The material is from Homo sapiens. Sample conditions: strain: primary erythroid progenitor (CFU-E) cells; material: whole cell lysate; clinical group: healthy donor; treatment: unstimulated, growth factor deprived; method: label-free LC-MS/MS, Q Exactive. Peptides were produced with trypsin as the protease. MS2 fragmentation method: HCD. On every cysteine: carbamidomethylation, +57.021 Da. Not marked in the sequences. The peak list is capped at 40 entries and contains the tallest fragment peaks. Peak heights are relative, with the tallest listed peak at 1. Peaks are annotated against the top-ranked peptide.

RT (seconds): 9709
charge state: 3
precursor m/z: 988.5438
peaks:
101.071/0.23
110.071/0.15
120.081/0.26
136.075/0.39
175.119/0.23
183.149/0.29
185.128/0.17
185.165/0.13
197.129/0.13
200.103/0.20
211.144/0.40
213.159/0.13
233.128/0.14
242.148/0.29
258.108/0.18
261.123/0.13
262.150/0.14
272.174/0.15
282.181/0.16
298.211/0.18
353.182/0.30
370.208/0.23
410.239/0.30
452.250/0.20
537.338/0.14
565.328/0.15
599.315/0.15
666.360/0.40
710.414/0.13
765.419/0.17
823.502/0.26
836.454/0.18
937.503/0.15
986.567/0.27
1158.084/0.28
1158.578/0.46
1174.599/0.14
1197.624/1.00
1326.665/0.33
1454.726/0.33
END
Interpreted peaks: 101.071 a1 | 136.075 immonium Y | 175.119 y1 | 183.149 internal PI-CO | 185.128 internal LA | 185.165 internal VL-CO | 200.103 internal AQ | 211.144 internal PI | 213.159 internal VL | 233.128 internal YP-CO | 242.148 b2 | 258.108 internal QE | 261.123 internal YP | 262.150 y2 | 282.181 internal PIA | 353.182 b3-NH3 | 370.208 b3 | 410.239 internal PIAQ | 452.250 b4-NH3 | 565.328 b5-NH3 | 599.315 y11++ | 666.360 y6 | 710.414 b7 | 765.419 y7 | 823.502 b8 | 836.454 y8 | 937.503 y9 | 986.567 b9 | 1197.624 y11 | 1326.665 y12 | 1454.726 y13
Peptide candidates:
1. QLQVLAGIYPIAQIQEPYTAVGYLASR picked at isotope +1 [90%]
Intensity explained: 80%; Backbone bonds with an ion: 14 of 26; From protein: Guanine nucleotide-binding protein-like 1 (GNL1, P36915); Location: 424-450; Neutral mass: 2962.610 Da (M+1 peak); Residues the ladder does not order: Q1-L2, V4-G7, P10-I14, P17-Y18, G22-A25